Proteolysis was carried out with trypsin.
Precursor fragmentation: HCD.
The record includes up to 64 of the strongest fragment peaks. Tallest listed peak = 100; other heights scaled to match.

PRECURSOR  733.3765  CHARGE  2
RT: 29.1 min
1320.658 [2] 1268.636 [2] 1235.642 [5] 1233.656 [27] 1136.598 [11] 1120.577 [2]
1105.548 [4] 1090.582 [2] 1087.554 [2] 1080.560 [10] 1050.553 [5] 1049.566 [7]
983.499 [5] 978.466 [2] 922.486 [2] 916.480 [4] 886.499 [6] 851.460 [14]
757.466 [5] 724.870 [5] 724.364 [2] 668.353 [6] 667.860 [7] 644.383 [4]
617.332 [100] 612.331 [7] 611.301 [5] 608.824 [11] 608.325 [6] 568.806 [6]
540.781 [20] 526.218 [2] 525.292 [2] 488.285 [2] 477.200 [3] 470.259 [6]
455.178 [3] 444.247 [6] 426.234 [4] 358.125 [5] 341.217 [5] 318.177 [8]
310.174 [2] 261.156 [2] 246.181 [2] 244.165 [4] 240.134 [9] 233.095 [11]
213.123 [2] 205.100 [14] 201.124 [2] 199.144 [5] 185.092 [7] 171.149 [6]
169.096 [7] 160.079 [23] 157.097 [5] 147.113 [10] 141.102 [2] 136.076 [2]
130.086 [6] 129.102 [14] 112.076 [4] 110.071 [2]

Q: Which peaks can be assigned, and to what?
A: [(129.102, "y1-18"), (130.086, "y1-17"), (136.076, "immonium Y"), (147.113, "y1"), (157.097, "int. VG"), (185.092, "int. PS"), (205.100, "a2"), (233.095, "b2"), (261.156, "y2"), (318.177, "y3"), (477.200, "int. PSYE"), (488.285, "y5"), (525.292, "y9^2"), (568.806, "y10^2"), (608.325, "y11-18^2"), (608.824, "y11-17^2"), (617.332, "y11^2"), (644.383, "y6"), (667.860, "y12^2"), (724.364, "precursor-18^2"), (724.870, "precursor-17^2"), (757.466, "y7"), (978.466, "b8"), (1049.566, "y9"), (1136.598, "y10"), (1233.656, "y11")]

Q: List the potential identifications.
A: MTPSYEIRAVGNK
ID confidence: firm

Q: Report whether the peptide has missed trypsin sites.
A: n = 1; after R8.

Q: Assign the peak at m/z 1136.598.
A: The peak at m/z 1136.598 comes from y10, that is, the last 10 residues (SYEIRAVGNK), charge 1+.

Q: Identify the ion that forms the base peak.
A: That's y11^2 at m/z 617.332, in other words the last 11 residues (PSYEIRAVGNK), charge 2+.